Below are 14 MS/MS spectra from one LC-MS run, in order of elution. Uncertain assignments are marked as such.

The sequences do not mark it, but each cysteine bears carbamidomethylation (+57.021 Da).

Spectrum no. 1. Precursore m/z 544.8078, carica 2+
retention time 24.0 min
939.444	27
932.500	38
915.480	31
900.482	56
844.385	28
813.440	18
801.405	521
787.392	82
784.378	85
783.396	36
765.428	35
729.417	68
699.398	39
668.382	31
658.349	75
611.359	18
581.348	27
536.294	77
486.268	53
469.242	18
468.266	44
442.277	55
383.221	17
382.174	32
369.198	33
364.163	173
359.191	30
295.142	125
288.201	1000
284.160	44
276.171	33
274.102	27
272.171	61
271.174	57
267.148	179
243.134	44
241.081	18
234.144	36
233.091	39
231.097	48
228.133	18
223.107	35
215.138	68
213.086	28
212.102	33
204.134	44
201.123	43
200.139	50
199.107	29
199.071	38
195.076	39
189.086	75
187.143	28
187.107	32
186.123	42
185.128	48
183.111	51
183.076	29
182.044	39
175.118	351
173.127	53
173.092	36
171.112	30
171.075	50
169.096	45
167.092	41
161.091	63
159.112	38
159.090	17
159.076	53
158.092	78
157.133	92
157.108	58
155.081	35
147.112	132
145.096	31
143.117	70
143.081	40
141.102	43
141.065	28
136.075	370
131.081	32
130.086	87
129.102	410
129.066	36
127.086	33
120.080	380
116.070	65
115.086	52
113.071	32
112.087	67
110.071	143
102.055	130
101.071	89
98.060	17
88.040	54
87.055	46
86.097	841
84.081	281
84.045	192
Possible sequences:
- RTVEISDLR 98%
Calculated mass: 1087.5986 Da
Intensity explained: 41%
Protein's organism: Phaeodactylum tricornutum
Neutral mass: 1087.601 Da
Residues whose order the peaks leave open: T2-E4, I5-D7
Peak identities:
E-H2O immonium: 84.045
L/I immonium: 86.097
D immonium: 88.040
E immonium: 102.055
R-NH3 immonium: 112.087
y1-H2O: 157.108
y1-NH3: 158.092
y1: 175.118
y2-NH3: 271.174
y2: 288.201
b4-NH3: 469.242
b4: 486.268
precursor-NH3^2: 536.294
b7-H2O: 783.396
b7-NH3: 784.378
b7: 801.405
y7-H2O: 813.440
y8-NH3: 915.480
y8: 932.500

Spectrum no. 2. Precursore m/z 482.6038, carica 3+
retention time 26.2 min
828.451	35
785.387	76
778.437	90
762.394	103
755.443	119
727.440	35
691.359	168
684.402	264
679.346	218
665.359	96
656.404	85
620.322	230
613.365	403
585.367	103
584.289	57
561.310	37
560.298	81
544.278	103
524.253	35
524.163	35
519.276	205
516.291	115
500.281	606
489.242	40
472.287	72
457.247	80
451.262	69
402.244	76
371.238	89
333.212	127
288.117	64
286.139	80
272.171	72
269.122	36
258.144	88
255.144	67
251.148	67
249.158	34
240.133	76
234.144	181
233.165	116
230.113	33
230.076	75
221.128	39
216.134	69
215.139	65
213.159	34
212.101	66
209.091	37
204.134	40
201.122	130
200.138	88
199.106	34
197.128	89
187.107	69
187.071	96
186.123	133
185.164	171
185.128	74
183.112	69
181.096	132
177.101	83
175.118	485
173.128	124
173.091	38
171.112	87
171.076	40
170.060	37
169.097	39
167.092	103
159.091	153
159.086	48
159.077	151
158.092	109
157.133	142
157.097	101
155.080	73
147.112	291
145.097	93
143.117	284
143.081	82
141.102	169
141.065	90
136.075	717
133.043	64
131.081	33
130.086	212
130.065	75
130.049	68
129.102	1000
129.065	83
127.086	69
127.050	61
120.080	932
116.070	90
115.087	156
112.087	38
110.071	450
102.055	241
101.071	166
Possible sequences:
- RTIEIAAATGEVSK 99%
Calculated mass: 1444.7886 Da
Intensity explained: 37%
Protein's organism: Phaeodactylum tricornutum
Neutral mass: 1444.790 Da
Residues whose order the peaks leave open: R1-I3, G10-E11
Peak identities:
E immonium: 102.055
R-NH3 immonium: 112.087
y1-H2O: 129.102
y1-NH3: 130.086
y1: 147.112
b3^2: 186.123
internal ATG-H2O: 212.101
y2-H2O: 216.134
internal ATG: 230.113
y2: 234.144
internal GEV: 286.139
internal TGE: 288.117
y3: 333.212
b3: 371.238
a4: 472.287
b4: 500.281
y5: 519.276
a5: 585.367
b5: 613.365
y6: 620.322
a6: 656.404
b6: 684.402
y7: 691.359
a7: 727.440
b7: 755.443
y8: 762.394

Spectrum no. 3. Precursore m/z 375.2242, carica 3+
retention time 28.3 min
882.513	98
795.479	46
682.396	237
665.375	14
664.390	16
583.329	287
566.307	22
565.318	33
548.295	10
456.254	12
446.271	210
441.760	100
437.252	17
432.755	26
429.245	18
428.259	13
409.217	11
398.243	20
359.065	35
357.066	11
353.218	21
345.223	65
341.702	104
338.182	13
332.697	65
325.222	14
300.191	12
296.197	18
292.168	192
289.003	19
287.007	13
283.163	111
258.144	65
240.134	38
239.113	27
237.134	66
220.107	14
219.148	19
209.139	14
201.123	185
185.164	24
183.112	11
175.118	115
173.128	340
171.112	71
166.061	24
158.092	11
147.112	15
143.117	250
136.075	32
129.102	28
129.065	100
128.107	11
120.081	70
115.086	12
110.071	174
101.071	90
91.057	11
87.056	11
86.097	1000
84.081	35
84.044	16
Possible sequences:
- AGISIVHTGIR 99%
Calculated mass: 1122.6509 Da
Intensity explained: 90%
Protein's organism: Phaeodactylum tricornutum
Neutral mass: 1122.651 Da
Residues whose order the peaks leave open: A1-G2, G9-I10
Peak identities:
L/I immonium: 86.097
a2: 101.071
H immonium: 110.071
b2: 129.065
internal GI-CO: 143.117
y1-NH3: 158.092
internal GI: 171.112
internal IS-CO: 173.128
y1: 175.118
internal IS-H2O: 183.112
internal IS: 201.123
internal VH-CO: 209.139
internal VH: 237.134
internal HT: 239.113
internal GIS-H2O: 240.134
internal GIS: 258.144
y5-H2O^2: 283.163
y5^2: 292.168
internal SIV: 300.191
y6-H2O^2: 332.697
internal VHT: 338.182
y6^2: 341.702
y3: 345.223
y7^2: 398.243
internal HTGI: 409.217
y4-H2O: 428.259
y4-NH3: 429.245
y8-H2O^2: 432.755
internal SIVH: 437.252
y8^2: 441.760
y4: 446.271
y5-H2O: 565.318
y5-NH3: 566.307
y5: 583.329
y6-H2O: 664.390
y6-NH3: 665.375
y6: 682.396
y7: 795.479
y8: 882.513

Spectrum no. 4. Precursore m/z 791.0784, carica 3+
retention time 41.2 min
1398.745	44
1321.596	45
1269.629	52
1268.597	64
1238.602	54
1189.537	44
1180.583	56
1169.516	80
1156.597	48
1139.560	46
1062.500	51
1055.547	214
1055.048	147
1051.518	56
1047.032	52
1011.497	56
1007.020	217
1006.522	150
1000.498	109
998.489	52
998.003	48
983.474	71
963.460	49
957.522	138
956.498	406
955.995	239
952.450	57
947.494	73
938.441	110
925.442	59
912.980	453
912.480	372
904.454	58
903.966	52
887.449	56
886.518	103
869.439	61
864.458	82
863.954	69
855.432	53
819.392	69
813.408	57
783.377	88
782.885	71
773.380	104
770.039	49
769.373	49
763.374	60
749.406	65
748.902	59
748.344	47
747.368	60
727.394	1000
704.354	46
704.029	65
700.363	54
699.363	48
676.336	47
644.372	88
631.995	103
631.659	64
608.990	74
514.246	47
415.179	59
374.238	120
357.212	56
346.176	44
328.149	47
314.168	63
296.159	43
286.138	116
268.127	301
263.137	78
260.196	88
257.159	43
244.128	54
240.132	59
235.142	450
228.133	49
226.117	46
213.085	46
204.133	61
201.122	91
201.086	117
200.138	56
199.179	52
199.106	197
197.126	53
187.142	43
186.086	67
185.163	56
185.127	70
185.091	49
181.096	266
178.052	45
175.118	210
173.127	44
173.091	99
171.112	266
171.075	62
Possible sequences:
- YVPTSPTEVQIRPGSDGNVNLK 99%
Calculated mass: 2370.2179 Da
Intensity explained: 42%
Protein's organism: Phaeodactylum tricornutum
Neutral mass: 2370.213 Da
Residues whose order the peaks leave open: Y1-V2, T7-E8, V9-I11, P13-D16, G17-V19, L21-K22
Peak identities:
a2: 235.142
y2: 260.196
b2: 263.137
internal PTS-H2O: 268.127
internal PTS: 286.138
internal PTE: 328.149
y3-NH3: 357.212
y3: 374.238
internal SPTE: 415.179
y6: 644.372
y14^2: 748.902
y14^2+i: 749.406
b16-H2O^2: 855.432
y16^2: 863.954
y16^2+i: 864.458
y17-NH3^2: 903.966
y17^2: 912.480
y17^2+i: 912.980
y18-NH3^2: 947.494
y18^2: 955.995
y18^2+i: 956.498
y10-NH3: 983.474
y19-NH3^2: 998.003
y10: 1000.498
y19^2: 1006.522
y19^2+i: 1007.020
y20^2: 1055.048
y20^2+i: 1055.547
y11-NH3: 1139.560
y11: 1156.597

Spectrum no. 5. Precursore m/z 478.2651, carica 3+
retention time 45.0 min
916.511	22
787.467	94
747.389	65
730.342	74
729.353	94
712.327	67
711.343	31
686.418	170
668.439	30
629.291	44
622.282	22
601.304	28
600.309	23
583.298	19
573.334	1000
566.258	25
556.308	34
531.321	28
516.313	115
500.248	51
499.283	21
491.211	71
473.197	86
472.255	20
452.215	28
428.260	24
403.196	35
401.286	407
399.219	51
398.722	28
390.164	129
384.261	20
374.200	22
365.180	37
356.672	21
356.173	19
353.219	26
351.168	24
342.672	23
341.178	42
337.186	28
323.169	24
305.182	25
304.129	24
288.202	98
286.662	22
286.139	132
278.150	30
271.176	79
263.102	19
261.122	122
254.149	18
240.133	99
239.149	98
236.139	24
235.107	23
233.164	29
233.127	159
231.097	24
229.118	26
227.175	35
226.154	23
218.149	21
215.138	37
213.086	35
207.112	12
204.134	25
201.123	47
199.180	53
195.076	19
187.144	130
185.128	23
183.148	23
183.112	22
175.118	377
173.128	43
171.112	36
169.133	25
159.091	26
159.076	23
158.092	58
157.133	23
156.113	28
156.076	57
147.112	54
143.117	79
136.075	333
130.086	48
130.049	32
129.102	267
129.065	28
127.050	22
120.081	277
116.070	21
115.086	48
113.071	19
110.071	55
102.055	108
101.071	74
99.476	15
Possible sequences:
- QKPYETIGDLIR 99%
Calculated mass: 1431.7722 Da
Intensity explained: 71%
Protein's organism: Phaeodactylum tricornutum
Neutral mass: 1431.773 Da
Residues whose order the peaks leave open: Q1-Y4
Peak identities:
a1: 101.071
E immonium: 102.055
b2-H2O^2: 120.081
Y immonium: 136.075
internal IG-CO: 143.117
y1-NH3: 158.092
internal IG: 171.112
y1: 175.118
internal TI-CO: 187.144
internal LI-CO: 199.180
internal DL-CO: 201.123
internal ET-H2O: 213.086
internal TI: 215.138
internal KP: 226.154
internal LI: 227.175
internal DL: 229.118
internal ET: 231.097
internal PY-CO: 233.127
b2-H2O: 239.149
b2-NH3: 240.133
internal PY: 261.122
y2-NH3: 271.176
internal IGD: 286.139
y2: 288.202
b3-NH3: 337.186
b6-H2O^2: 365.180
y3-NH3: 384.261
internal PYE: 390.164
y3: 401.286
precursor-H2O^3: 472.255
internal PYET: 491.211
y4-NH3: 499.283
b4-NH3: 500.248
y4: 516.313
y5-NH3: 556.308
y5: 573.334
b5-NH3: 629.291
y6: 686.418
b6-H2O: 729.353
b6-NH3: 730.342
y7: 787.467
y8: 916.511

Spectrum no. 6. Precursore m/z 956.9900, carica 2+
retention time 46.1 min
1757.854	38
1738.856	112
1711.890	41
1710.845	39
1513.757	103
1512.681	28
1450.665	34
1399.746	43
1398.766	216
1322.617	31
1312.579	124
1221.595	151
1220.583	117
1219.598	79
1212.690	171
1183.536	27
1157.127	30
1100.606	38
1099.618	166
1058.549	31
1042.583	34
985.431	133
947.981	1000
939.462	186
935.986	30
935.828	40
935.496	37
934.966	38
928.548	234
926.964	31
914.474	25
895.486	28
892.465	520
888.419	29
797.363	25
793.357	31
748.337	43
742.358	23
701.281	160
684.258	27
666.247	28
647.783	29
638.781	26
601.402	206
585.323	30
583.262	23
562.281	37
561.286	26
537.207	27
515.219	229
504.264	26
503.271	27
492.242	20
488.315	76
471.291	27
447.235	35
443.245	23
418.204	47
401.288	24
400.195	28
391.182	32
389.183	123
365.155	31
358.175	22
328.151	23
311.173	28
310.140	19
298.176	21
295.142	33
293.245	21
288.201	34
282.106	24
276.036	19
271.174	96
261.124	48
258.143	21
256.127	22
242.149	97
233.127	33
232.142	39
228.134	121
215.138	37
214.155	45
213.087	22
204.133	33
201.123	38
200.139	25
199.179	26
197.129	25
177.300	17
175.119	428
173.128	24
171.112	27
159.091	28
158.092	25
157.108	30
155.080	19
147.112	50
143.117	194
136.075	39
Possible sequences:
- EGGRDGEIGNPTEISILR 99%
Calculated mass: 1911.9650 Da
Intensity explained: 64%
Protein's organism: Phaeodactylum tricornutum
Neutral mass: 1911.965 Da
Residues whose order the peaks leave open: G2-R4, G6-E7, P11-T12
Peak identities:
internal IG-CO: 143.117
y1-H2O: 157.108
y1-NH3: 158.092
internal IG: 171.112
internal IS-CO: 173.128
y1: 175.119
internal IS: 201.123
y2-NH3: 271.174
y2: 288.201
internal PTE-H2O: 310.140
internal PTE: 328.151
b4: 400.195
y3: 401.288
y4-NH3: 471.291
y4: 488.315
b5: 515.219
b12-H2O^2: 583.262
y5: 601.402
b13-H2O^2: 647.783
b7-NH3: 684.258
b7: 701.281
b15-NH3^2: 748.337
y17^2: 892.465
y8: 928.548
precursor-H2O^2: 947.981
b10: 985.431
y9: 1042.583
y10: 1099.618
b12: 1183.536
y11: 1212.690
b13: 1312.579
y13: 1398.766
b15: 1512.681
y14: 1513.757
b17: 1738.856

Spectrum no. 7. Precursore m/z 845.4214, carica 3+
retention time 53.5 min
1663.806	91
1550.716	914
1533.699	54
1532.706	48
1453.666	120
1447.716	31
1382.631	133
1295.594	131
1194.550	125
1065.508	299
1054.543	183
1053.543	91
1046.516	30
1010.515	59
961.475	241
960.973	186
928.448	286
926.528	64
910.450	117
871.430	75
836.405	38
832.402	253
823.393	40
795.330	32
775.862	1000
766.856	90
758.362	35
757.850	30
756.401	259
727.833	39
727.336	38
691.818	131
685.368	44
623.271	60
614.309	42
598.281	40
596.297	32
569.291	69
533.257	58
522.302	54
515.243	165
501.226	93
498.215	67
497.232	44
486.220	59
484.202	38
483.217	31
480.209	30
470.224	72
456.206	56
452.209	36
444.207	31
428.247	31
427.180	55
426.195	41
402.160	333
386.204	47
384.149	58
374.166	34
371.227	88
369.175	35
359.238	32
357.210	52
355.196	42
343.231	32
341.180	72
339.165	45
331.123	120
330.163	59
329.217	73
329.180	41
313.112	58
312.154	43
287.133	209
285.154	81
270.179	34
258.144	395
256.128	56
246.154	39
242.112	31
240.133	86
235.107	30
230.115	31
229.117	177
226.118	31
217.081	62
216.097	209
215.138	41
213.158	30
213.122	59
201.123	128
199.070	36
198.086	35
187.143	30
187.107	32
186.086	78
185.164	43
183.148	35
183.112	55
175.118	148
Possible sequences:
- IDTNAVTGVLPASTEHGDAYYLAR 99%
Calculated mass: 2533.2449 Da
Intensity explained: 78%
Protein's organism: Phaeodactylum tricornutum
Neutral mass: 2533.242 Da
Residues whose order the peaks leave open: I1-D2, G8-L10
Peak identities:
y1: 175.118
internal VL-CO: 185.164
internal NA: 186.086
internal TN-H2O: 198.086
internal DT-H2O: 199.070
a2: 201.123
internal VL: 213.158
internal TN: 216.097
internal DT: 217.081
b2: 229.117
internal AY: 235.107
internal VTG-H2O: 240.133
y2: 246.154
internal PAS: 256.128
internal VTG: 258.144
internal GVL: 270.179
internal NAV: 285.154
internal TNA: 287.133
b3-H2O: 312.154
internal DTN-H2O: 313.112
internal AVTG: 329.180
b3: 330.163
internal DTN: 331.123
internal VTGV: 357.210
y3: 359.238
internal TGVL: 371.227
internal TNAV: 386.204
internal DTNA: 402.160
b4-H2O: 426.195
b4-NH3: 427.180
b4: 444.207
internal PASTE: 486.220
b5-H2O: 497.232
b5-NH3: 498.215
b5: 515.243
y4: 522.302
y9^2: 533.257
b6-H2O: 596.297
b6: 614.309
y5: 685.368
y12^2: 691.818
y13^2: 727.336
y13^2+i: 727.833
y6: 756.401
y14-H2O^2: 766.856
y14^2: 775.862
y15-H2O^2: 823.393
y7: 871.430
y17^2: 910.450
y8: 928.448
y18^2: 960.973
y18^2+i: 961.475
y19^2: 1010.515
y9: 1065.508
y10: 1194.550
y11: 1295.594
y12: 1382.631
y13: 1453.666
y14-H2O: 1532.706
y14-NH3: 1533.699
y14: 1550.716

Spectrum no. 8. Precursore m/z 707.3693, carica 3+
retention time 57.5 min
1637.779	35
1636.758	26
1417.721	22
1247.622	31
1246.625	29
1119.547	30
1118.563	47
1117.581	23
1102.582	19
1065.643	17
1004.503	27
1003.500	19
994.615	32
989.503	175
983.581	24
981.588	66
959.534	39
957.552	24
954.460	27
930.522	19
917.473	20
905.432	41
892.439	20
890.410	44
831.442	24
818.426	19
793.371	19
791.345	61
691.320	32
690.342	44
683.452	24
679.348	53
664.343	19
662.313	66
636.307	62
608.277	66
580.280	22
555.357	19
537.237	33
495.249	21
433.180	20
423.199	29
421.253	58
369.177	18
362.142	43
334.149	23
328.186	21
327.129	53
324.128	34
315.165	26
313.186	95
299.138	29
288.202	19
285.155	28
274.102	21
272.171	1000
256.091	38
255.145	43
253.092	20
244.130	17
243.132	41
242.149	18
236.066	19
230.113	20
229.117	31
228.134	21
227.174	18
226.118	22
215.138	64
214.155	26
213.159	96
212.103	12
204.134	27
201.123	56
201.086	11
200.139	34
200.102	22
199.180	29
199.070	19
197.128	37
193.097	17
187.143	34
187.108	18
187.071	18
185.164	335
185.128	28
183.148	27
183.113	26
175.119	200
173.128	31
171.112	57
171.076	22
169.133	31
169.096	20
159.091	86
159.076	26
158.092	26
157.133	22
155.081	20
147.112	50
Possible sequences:
- LVDGTAFGIKDIVESSTDPR 90%
Calculated mass: 2119.0797 Da
Intensity explained: 48%
Protein's organism: Phaeodactylum tricornutum
Neutral mass: 2119.086 Da
Residues whose order the peaks leave open: L1-V2, G4-I9, K10-D11, S15-D18
Peak identities:
y1-NH3: 158.092
internal GT: 159.076
internal GI: 171.112
y1: 175.119
a2: 185.164
internal DI-CO: 201.123
internal GTA-H2O: 212.103
b2: 213.159
internal DI: 229.117
internal GTA: 230.113
internal KD: 244.130
y2-NH3: 255.145
internal DGT-H2O: 256.091
y2: 272.171
internal DGT: 274.102
b3: 328.186
y6: 662.313
y7: 791.345
y8: 890.410
y18^2: 954.460
y9: 1003.500
b11: 1117.581
y11: 1246.625
y11+i: 1247.622

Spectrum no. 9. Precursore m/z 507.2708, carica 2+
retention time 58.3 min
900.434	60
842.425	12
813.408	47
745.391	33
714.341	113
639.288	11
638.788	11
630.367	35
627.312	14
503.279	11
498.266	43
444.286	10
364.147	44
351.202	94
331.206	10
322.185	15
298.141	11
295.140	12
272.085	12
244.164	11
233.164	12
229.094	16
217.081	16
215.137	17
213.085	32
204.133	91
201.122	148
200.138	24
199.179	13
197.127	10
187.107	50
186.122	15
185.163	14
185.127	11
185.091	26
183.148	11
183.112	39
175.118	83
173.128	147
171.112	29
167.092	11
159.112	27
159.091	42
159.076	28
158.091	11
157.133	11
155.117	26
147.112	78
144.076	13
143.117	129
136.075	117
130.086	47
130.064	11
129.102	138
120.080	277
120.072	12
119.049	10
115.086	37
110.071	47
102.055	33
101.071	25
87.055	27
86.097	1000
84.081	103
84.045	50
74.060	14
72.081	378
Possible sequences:
- LSVSEFFGK 99%
Calculated mass: 1012.5229 Da
Intensity explained: 74%
Protein's organism: Phaeodactylum tricornutum
Neutral mass: 1012.527 Da
Residues whose order the peaks leave open: none
Peak identities:
V immonium: 72.081
E-H2O immonium: 84.045
K-NH3 immonium: 84.081
L/I immonium: 86.097
E immonium: 102.055
F immonium: 120.080
y1-H2O: 129.102
y1-NH3: 130.086
y1: 147.112
a2: 173.128
b2-H2O: 183.112
y2-H2O: 186.122
y2-NH3: 187.107
b2: 201.122
y2: 204.133
internal SE: 217.081
internal FF: 295.140
y3: 351.202
internal SEF: 364.147
y4: 498.266
y5: 627.312
y6: 714.341
y7: 813.408
y8: 900.434

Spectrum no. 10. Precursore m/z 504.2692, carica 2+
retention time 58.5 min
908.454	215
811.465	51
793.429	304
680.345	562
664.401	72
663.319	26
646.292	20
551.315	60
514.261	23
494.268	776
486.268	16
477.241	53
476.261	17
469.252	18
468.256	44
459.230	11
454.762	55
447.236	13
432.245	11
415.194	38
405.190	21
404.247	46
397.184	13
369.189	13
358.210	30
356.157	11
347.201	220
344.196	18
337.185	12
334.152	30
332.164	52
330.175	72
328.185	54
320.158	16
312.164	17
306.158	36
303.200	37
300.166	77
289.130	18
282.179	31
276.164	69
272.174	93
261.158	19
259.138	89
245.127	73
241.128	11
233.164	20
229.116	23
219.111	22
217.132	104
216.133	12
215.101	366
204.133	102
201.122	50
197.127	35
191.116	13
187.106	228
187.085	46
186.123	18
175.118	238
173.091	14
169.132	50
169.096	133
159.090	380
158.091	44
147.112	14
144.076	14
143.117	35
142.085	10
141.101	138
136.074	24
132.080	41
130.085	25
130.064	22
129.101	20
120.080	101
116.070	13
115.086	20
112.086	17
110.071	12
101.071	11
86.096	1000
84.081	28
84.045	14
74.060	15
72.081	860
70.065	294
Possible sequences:
- VDLWFATR 99%
Calculated mass: 1006.5236 Da
Intensity explained: 76%
Protein's organism: Phaeodactylum tricornutum
Neutral mass: 1006.524 Da
Residues whose order the peaks leave open: none
Peak identities:
V immonium: 72.081
T immonium: 74.060
L/I immonium: 86.096
R-NH3 immonium: 112.086
F immonium: 120.080
y1-NH3: 158.091
W immonium: 159.090
internal AT: 173.091
y1: 175.118
a2: 187.106
internal FA-CO: 191.116
internal DL-CO: 201.122
b2: 215.101
internal FA: 219.111
internal DL: 229.116
y2-NH3: 259.138
internal LW-CO: 272.174
y2: 276.164
internal LW: 300.166
internal WF-CO: 306.158
internal FAT: 320.158
b3: 328.185
y3-NH3: 330.175
y5-NH3^2: 332.164
internal WF: 334.152
y3: 347.201
internal WFA: 405.190
internal DLW: 415.194
internal LWF: 447.236
y4-H2O: 476.261
y4-NH3: 477.241
a4: 486.268
y4: 494.268
b4: 514.261
y5-NH3: 663.319
y5: 680.345
y6: 793.429
y7: 908.454

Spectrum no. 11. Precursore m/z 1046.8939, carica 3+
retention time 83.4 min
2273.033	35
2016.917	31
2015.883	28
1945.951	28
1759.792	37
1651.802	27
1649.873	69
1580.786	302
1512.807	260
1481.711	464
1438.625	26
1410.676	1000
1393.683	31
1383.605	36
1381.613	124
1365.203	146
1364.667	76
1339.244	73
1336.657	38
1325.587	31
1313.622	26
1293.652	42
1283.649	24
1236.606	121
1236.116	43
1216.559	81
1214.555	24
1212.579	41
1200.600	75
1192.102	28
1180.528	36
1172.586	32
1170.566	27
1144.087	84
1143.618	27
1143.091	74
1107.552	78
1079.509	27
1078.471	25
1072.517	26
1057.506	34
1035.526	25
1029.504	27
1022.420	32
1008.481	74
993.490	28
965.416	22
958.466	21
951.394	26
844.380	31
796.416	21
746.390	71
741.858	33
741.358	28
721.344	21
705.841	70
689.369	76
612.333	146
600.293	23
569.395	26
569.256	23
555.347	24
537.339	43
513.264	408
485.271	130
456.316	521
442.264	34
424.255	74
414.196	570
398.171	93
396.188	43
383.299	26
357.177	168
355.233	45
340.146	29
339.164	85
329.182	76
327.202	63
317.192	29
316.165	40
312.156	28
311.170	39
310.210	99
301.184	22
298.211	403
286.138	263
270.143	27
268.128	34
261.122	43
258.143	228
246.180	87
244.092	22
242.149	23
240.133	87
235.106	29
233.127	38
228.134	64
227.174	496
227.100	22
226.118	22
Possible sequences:
- LLAIGSLADAGSSFSVHPSWTATNWLPLVK 90%
Calculated mass: 3137.6550 Da
Intensity explained: 31%
Protein's organism: Phaeodactylum tricornutum
Neutral mass: 3137.660 Da
Residues whose order the peaks leave open: G5-S6, G11-S12, S13-V16, P18-W25, P27-L28, V29-K30
Peak identities:
b2: 227.174
internal IGS-H2O: 240.133
internal AIG: 242.149
internal DAG: 244.092
y2: 246.180
internal IGS: 258.143
b3: 298.211
internal PLV: 310.210
internal AIGS: 329.182
internal LAIG: 355.233
y4: 456.316
b6-H2O: 537.339
b6: 555.347
y5: 569.395
y18^2: 1035.526
y20^2: 1107.552
y21^2: 1143.091
y22^2: 1200.600
y23^2: 1236.116
y24-H2O^2: 1283.649
y26^2: 1364.667
y13: 1512.807
y14: 1649.873

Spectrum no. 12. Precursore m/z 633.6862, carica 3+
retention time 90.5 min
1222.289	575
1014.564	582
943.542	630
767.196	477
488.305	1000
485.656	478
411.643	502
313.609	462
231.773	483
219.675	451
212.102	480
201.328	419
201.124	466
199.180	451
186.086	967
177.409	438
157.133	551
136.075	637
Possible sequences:
- GGAASVSELLAQDLVEVLK 60%
- something unlisted 40%
Neutral mass: 1898.037 Da
Peak identities:
b3: 186.086
y4: 488.305
y8: 943.542
y9: 1014.564

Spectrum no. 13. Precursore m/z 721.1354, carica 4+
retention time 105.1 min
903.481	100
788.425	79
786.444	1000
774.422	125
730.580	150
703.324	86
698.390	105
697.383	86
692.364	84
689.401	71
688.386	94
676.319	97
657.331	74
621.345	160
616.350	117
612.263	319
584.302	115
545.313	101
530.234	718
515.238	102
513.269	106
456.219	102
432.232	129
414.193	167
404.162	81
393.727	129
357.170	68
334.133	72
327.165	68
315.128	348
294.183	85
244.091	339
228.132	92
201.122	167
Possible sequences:
- DQAVVALCELLGQAGTGLDAIPWTALAK 90%
Calculated mass: 2880.5055 Da
Intensity explained: 46%
Protein's organism: Phaeodactylum tricornutum
Neutral mass: 2880.512 Da
Residues whose order the peaks leave open: D1-Q2, C8-I21, W23-K28
Peak identities:
y2-NH3: 201.122
b2: 244.091
b3: 315.128
y7^2: 393.727
b4: 414.193
internal PWTA: 456.219
b5: 513.269
b6: 584.302
y6: 689.401
b7: 697.383
y7: 786.444

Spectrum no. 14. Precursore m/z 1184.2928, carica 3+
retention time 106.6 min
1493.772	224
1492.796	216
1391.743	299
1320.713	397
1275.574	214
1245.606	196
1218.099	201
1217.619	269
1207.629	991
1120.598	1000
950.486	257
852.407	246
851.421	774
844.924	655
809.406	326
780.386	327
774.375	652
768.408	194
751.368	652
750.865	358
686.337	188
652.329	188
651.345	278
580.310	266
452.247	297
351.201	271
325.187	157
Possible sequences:
- VEFGVNTQQLTATEVAALSVTALSGLVAEAQTFGK 90%
Calculated mass: 3549.8566 Da
Intensity explained: 56%
Protein's organism: Phaeodactylum tricornutum
Neutral mass: 3549.857 Da
Residues whose order the peaks leave open: V1-T11, A12-V20, G25-L26, F33-K35
Peak identities:
y3: 351.201
y4: 452.247
y5: 580.310
y6: 651.345
y7: 780.386
y8: 851.421
y9: 950.486
y11: 1120.598
y12: 1207.629
b11: 1217.619
y13: 1320.713
y14: 1391.743
y15: 1492.796

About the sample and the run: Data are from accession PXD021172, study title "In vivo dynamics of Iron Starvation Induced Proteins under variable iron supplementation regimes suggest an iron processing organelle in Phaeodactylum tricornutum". The sample originates from Phaeodactylum tricornutum. Cells grown in Mf medium, then 3 days iron-deficient ± 1 µM Ga(III)-DFCH; sonication with digitonin, acetone precipitation, trypsin digestion, ZipTip desalting; nanoLC C18 50 cm, 2 h gradient, Q Exactive Plus, HCD Top20 DDA. Conditions of this sample: material: cells. The enzyme used for digestion was trypsin. What were the spectra measured on? Q Exactive Plus.